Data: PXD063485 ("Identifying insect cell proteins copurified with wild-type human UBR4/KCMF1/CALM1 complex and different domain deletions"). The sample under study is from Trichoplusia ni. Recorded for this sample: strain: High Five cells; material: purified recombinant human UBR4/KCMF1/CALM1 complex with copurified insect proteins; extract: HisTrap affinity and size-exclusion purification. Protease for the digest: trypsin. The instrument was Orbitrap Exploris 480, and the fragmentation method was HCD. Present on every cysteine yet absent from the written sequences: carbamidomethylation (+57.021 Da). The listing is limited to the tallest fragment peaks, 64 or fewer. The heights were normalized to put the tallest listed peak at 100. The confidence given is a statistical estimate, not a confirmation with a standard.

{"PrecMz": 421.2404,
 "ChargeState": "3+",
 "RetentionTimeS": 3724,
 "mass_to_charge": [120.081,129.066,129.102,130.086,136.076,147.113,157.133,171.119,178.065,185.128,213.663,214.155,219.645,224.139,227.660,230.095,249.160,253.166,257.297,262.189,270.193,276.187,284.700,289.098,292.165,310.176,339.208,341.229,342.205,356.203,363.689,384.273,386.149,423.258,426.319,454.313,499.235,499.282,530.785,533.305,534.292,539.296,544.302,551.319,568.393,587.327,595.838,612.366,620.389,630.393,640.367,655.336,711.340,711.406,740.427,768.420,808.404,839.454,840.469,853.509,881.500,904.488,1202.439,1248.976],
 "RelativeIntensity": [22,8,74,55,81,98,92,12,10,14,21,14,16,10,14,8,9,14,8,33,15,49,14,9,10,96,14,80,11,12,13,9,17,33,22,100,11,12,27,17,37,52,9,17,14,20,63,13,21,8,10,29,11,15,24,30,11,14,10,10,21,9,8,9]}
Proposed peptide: ALRLPCQIYK (firm, 99%)
PTMs: only the fixed ones
Elemental formula: C57H96N16O14S
Mass error: -1.5 ppm
Cleavages seen: 9 of 9
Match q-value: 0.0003
Precursor neutral mass: 1260.699 Da
Peptide ends: one end was not made by the enzyme
Order not shown by the fragments: none
Fragment annotation:
m/z 129.102: y1-H2O
m/z 130.086: y1-NH3
m/z 136.076: immonium Y
m/z 147.113: y1
m/z 157.133: a2
m/z 171.119: b3 2+
m/z 185.128: b2
m/z 227.660: b4 2+
m/z 270.193: internal LR
m/z 276.187: b5 2+
m/z 289.098: internal CQ
m/z 292.165: y2-H2O
m/z 310.176: y2
m/z 341.229: b3
m/z 356.203: b6 2+
m/z 386.149: internal PCQ
m/z 423.258: y3
m/z 426.319: a4
m/z 454.313: b4
m/z 499.235: internal LPCQ
m/z 530.785: y8-NH3 2+
m/z 533.305: y4-H2O
m/z 534.292: y4-NH3
m/z 539.296: y8 2+
m/z 551.319: y4
m/z 587.327: y9-NH3 2+
m/z 595.838: y9 2+
m/z 808.404: y6
m/z 839.454: b7